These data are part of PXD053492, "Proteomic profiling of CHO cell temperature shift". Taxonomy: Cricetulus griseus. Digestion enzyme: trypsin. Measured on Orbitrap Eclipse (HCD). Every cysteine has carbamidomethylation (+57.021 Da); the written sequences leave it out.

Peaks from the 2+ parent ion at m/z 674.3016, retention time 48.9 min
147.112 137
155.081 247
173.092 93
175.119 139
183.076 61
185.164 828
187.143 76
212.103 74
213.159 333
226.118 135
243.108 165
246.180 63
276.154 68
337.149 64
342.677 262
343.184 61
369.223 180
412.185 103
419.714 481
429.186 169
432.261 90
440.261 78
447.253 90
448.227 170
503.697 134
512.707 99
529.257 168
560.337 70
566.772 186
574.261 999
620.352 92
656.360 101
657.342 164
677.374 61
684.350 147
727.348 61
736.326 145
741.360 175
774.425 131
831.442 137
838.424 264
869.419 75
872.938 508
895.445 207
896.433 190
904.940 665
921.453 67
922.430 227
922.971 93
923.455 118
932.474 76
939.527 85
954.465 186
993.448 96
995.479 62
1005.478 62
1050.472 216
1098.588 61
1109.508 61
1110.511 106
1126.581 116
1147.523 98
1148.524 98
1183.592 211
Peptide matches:
* EAPGAWNCSVEK, secure, 99%
Calculated monoisotopic mass: 1346.5925 Da
Mass error: -2.9 ppm
Share of listed intensity explained: 19%
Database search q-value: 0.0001
Observed mass: 1346.589 Da
Residues the ladder does not order: E1-A2, A5-W6, N7-V10
Matched peaks:
mz,ion
574.26,y10^2+
1050.47,y9
736.33,y6
147.11,y1
1147.52,y10
1148.52,y10 isotope
993.45,y8
173.09,a2
276.15,y2
337.15,b4-H2O
183.08,b2-H2O
Apparently also in the isolation window: IVAERPGTNSTGPGPM[Oxidation]APPR (3+, m/z 674.34): y1 175.12, b2 213.16, y3 369.22, y4 440.26, y6 684.35, y8 838.42, y9 895.45, b11 1126.58